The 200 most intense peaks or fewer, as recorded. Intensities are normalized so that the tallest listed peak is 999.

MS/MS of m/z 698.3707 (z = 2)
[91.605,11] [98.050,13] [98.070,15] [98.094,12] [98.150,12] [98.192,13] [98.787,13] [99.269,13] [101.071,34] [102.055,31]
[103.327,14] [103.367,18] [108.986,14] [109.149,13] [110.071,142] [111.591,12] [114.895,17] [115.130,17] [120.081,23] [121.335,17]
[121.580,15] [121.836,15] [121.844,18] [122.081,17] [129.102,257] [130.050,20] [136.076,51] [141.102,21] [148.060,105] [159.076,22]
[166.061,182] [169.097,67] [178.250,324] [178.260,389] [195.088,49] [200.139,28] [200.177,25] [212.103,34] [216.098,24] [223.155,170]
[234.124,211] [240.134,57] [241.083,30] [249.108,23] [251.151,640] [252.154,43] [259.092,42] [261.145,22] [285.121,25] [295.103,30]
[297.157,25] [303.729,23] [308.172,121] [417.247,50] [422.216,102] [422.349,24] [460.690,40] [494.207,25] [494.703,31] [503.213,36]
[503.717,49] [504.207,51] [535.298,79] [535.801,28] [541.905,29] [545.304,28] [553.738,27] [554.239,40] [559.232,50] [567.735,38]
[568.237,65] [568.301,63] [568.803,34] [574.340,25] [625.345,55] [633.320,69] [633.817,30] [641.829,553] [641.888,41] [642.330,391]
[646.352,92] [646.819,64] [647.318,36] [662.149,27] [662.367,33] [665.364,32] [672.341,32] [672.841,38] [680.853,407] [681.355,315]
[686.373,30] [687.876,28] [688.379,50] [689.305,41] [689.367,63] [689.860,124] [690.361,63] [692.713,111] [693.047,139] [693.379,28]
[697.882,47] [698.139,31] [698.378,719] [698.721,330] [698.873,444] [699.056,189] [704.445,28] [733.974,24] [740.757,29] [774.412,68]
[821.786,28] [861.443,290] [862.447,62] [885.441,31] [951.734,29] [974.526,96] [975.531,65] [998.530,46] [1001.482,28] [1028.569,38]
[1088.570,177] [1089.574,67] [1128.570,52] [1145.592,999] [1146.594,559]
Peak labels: imm(Q) (101.071) | imm(E) (102.055) | imm(H) (110.071) | y1-H2O (130.050) | y1 (148.060) | int(HG) (195.088) | int(SQ) (216.098) | a2 (223.155) | b2 (251.151) | b2+i (252.154) | y2 (261.145) | b3 (308.172) | y3 (417.247) | b4 (422.216) | b5 (535.298) | y4 (545.304) | b10²⁺ (568.301) | b10²⁺+i (568.803) | y11-NH3²⁺ (633.320) | y11-NH3²⁺+i (633.817) | y11²⁺ (641.829) | y11²⁺+i (642.330) | y5 (646.352) | p-H2O²⁺ (689.367) | p-NH3²⁺ (689.860) | p-NH3²⁺+i (690.361) | y6 (774.412) | y7 (861.443) | y7+i (862.447) | y8 (974.526) | y8+i (975.531) | y9 (1088.570) | y9+i (1089.574) | y10-NH3 (1128.570) | y10 (1145.592) | y10+i (1146.594)
Call: LHGNLSQTQRLE (high, 99%)
Theoretical neutral mass: 1394.7266 Da; Error: +0.2 ppm; Bonds covered: 11 of 11; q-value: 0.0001; Neutral mass: 1394.727 Da; Residues whose order the peaks leave open: none

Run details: The sample derives from Homo sapiens. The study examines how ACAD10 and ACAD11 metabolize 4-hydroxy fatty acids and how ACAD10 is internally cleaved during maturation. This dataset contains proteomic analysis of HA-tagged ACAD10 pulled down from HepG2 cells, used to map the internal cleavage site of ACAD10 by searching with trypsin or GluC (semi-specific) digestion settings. Recorded for this sample: material: cell lysate affinity pull-down; extract: anti-HA pull-down. Proteins were digested with Glu-C. Mass spectrometer: Orbitrap Fusion Lumos. Fragmentation method: HCD.